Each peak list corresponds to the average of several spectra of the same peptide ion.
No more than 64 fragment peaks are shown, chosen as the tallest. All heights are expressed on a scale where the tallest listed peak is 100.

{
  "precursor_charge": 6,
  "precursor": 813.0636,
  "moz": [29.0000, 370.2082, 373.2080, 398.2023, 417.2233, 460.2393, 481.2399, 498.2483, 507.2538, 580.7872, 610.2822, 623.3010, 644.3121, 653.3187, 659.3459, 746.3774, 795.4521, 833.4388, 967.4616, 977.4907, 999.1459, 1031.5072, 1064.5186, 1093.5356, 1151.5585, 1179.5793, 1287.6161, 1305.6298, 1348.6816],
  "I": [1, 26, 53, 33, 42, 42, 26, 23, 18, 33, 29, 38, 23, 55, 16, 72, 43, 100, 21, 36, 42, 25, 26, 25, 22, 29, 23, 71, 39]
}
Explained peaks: 373.21 [y3]; 398.20 [internal PSGGV]; 417.22 [y7^2]; 460.24 [y4]; 507.25 [b10-H2O^2]; 580.79 [b11-H2O^2]; 623.30 [y5]; 644.31 [y13-H2O^2]; 653.32 [y13^2]; 659.35 [b6]; 746.38 [b7]; 833.44 [y7]; 977.49 [y9]; 1031.51 [b10]; 1064.52 [y10]; 1151.56 [y11]; 1287.62 [y13-H2O]; 1305.63 [y13]; 1348.68 [b13]
Hits: {"RISNSTSPTSFVAWGGGAGTTHLNVQWQPSGGVTEPGSSGSPIYSPEK": "good"}
Mods: none; Monoisotopic mass: 4872.3380 Da; Share of listed intensity explained: 74%; Bond coverage: 12 of 47

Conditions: The sample was obtained from Escherichia coli. Which fragmentation method? HCD.